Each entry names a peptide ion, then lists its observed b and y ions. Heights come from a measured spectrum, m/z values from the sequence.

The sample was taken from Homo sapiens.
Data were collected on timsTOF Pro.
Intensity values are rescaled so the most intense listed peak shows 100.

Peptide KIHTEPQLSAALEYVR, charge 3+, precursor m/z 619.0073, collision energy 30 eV
242.186 52 b2
353.698 43 b6^2+
379.245 46 b3
411.229 50 y7^2+
417.727 65 b7^2+
437.251 61 y3
474.269 59 b8^2+
480.293 37 b4
517.785 66 b9^2+
553.304 71 b10^2+
566.293 83 y4
575.317 48 y10^2+
609.336 33 b5
623.843 91 y11^2+
679.377 67 y5
706.388 26 b6
709.886 32 b13^2+
750.414 52 y6
791.417 48 b14^2+
821.452 53 y7
834.447 84 b7
908.484 80 y8
947.531 16 b8
1021.568 21 y9
1034.563 100 b9
1149.626 39 y10

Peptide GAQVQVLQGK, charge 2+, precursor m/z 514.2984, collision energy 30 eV
257.124 48 b3
332.193 5 y3
356.193 50 b4
445.277 81 y4
544.345 73 y5
583.320 33 b6
672.404 70 y6
696.404 28 b7
771.472 100 y7
899.531 25 y8

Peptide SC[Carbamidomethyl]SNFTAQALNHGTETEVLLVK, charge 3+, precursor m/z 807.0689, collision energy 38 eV
248.070 66 b2
449.145 79 b4
571.418 100 y5
596.213 40 b5
613.343 79 y11^2+
697.261 67 b6
762.425 42 y14^2+
768.298 64 b7
801.508 50 y7
826.454 97 y15^2+
861.973 47 y16^2+
912.497 44 y17^2+
967.394 56 b9
986.031 60 y18^2+
1031.598 35 y9
1043.052 76 y19^2+
1086.568 80 y20^2+
1166.584 46 y21^2+
1225.679 48 y11

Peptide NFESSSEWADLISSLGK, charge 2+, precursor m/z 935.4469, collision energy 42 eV
262.119 47 b2
391.161 50 b3
478.193 15 b4
491.282 100 y5
565.225 78 b5
604.366 52 y6
652.257 31 b6
717.451 46 y7
781.300 75 b7
832.477 36 y8
903.515 63 y9
1089.594 49 y10
1218.636 69 y11
1305.668 49 y12
1392.701 23 y13

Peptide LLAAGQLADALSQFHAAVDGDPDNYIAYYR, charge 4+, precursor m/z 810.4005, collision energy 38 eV
227.175 42 b2
298.213 48 b3
369.250 54 b4
426.271 77 b5
501.246 70 y3
554.330 100 b6
572.283 59 y4
587.780 83 y9^2+
645.293 66 y10^2+
667.414 21 b7
685.367 51 y5
816.370 29 y14^2+
839.949 50 b17^2+
848.430 22 y6
853.478 42 b9
889.483 76 b18^2+
920.418 33 y16^2+
924.515 44 b10
962.473 35 y7
1057.982 54 y18^2+
1124.631 36 b12
1139.061 33 b23^2+
1174.553 36 y9
1286.591 34 y23^2+
1678.891 51 b17

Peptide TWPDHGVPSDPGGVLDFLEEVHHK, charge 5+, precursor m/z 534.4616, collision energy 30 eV
284.172 86 y2
421.231 100 y3
520.299 88 y4
577.285 82 y9^2+
649.342 36 y5
701.823 95 b14^2+
711.872 96 y12^2+
778.384 60 y6
793.363 49 b7
846.423 77 y15^2+
890.416 89 b8
891.468 69 y7
1038.537 54 y8
1092.474 79 b10
1153.564 50 y9
1266.648 59 y10
1303.570 77 b13

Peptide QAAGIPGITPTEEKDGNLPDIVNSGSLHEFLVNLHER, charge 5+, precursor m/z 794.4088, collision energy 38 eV
328.162 58 b4
441.220 64 y3
441.246 63 b5
554.305 7 y4
595.320 85 b7
647.339 75 y10^2+
668.347 79 y5
708.404 71 b8
767.416 63 y6
775.907 100 y13^2+
809.452 35 b9
819.423 48 y14^2+
876.445 100 y15^2+
880.500 30 y7
925.979 76 y16^2+
982.521 42 y17^2+
1002.997 57 b20^2+
1027.568 44 y8
1040.035 87 y18^2+
1088.561 45 y19^2+
1145.103 66 y20^2+
1156.611 34 y9
1230.635 58 y22^2+
1293.670 32 y10

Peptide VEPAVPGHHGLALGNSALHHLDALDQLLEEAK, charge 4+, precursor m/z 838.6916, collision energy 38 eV
476.235 47 y4
496.277 58 b5
589.319 58 y5
725.383 95 b15^2+
747.894 100 y13^2+
816.423 65 y14^2+
830.462 53 y7
924.469 53 b9
945.489 53 y8
1037.532 89 y19^2+
1094.074 59 y20^2+
1129.592 21 y21^2+
1129.610 64 y10
1147.593 6 b23^2+
1186.134 6 y22^2+
1244.637 39 y11
1283.175 53 y24^2+
1357.721 68 y12

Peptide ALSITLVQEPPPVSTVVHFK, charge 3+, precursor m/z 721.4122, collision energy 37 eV
272.160 51 b3
431.240 41 y3
486.292 37 b5
507.293 44 y9^2+
530.309 25 y4
555.819 68 y10^2+
599.376 20 b6
604.345 78 y11^2+
629.377 31 y5
668.867 23 y12^2+
698.445 29 b7
730.425 33 y6
732.896 49 y13^2+
782.430 40 y14^2+
817.457 35 y7
838.972 52 y15^2+
889.496 38 y16^2+
916.525 33 y8
955.546 22 b9
989.554 59 y18^2+
1013.578 48 y9
1052.599 32 b10
1110.631 50 y10
1149.651 24 b11
1207.683 100 y11
1336.726 34 y12